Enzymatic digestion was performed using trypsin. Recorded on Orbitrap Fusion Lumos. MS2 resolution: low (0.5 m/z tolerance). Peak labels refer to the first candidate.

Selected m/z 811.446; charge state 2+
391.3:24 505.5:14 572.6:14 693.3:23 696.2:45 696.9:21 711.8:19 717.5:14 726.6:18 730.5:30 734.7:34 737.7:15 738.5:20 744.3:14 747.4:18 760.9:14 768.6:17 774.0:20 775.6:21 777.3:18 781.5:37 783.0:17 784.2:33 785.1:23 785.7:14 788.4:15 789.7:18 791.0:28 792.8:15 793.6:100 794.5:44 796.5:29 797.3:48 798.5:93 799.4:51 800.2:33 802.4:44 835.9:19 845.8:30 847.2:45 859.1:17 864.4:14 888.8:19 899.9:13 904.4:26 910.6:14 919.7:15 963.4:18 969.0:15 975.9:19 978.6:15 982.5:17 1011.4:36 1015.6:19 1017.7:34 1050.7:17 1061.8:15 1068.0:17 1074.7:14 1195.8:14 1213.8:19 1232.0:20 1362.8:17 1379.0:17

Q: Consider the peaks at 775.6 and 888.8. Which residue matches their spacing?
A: Peak-to-peak difference 113.2; matches leucine or isoleucine (L/I), residue mass 113.1.

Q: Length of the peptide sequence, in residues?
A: It contains 14 residues.

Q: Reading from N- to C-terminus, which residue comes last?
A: Lysine, K.

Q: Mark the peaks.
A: {"y3 +FPK": 391.3, "y6 +ETL": 734.7, "y12 2+": 726.6, "b7": 775.6, "b8 +I": 888.8, "b9 +E": 1017.7, "b11 +TL": 1232.0, "b12 +F": 1379.0, "b11-H2O": 1213.8, "y6-NH3 or y12-H2O 2+": 717.5, "parent-H2O 2+": 802.4}

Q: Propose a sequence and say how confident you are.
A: GIFTNELIETLFPK, probability 0.98

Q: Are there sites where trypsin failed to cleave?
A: No missed cleavages.

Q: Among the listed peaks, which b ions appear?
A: b7, b8, b9, b11 and b12.